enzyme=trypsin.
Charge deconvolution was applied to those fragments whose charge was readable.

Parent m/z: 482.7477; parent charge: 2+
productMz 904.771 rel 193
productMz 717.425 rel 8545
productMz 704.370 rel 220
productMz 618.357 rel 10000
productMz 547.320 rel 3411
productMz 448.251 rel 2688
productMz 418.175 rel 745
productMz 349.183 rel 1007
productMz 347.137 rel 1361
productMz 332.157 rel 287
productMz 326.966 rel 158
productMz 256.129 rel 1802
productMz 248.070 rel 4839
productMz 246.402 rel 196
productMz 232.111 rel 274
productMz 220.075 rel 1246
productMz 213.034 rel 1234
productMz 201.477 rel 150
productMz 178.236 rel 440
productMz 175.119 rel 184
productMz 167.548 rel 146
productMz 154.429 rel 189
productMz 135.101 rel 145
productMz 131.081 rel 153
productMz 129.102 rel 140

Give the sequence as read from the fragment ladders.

Precursor at m/z 482.7477 and 2+, hence neutral mass 963.481 Da.

We read the y series from the C-terminus, starting from water plus a proton (19.018):
y1 175.119: +156.101 = R
y3 349.183: +174.064 = perhaps S + S
y4 448.251: +99.068 = V
y5 547.320: +99.069 = V
y6 618.357: +71.037 = A
y7 717.425: +99.068 = V
From: last y ion; to: whole peptide (MH+); difference: 247.06 = tentatively C(+57.02) + S, order unknown

From a start of one proton (1.007), the b ions read from the N-terminal end:
b2 248.070: +247.063 = tentatively C(+57.02) + S, order unknown
b3 347.137: +99.067 = V
b4 418.175: +71.038 = A

These steps get as far as [247.063]VAVV[174.064]R, leaving the gaps open.

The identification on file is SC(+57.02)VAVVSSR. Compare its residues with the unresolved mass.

- SC(+57.02): calculated 247.063, observed 247.063
- SS: calculated 174.064, observed 174.064
Whole peptide: calculated 963.481 Da, measured 963.481.

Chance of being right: 99%
Matched peaks: y1 at 175.12, a2 at 220.08, b2 at 248.07, y3-NH3 at 332.16, b3 at 347.14, y3 at 349.18, b4 at 418.18, y4 at 448.25, y5 at 547.32, y6 at 618.36, y7 at 717.43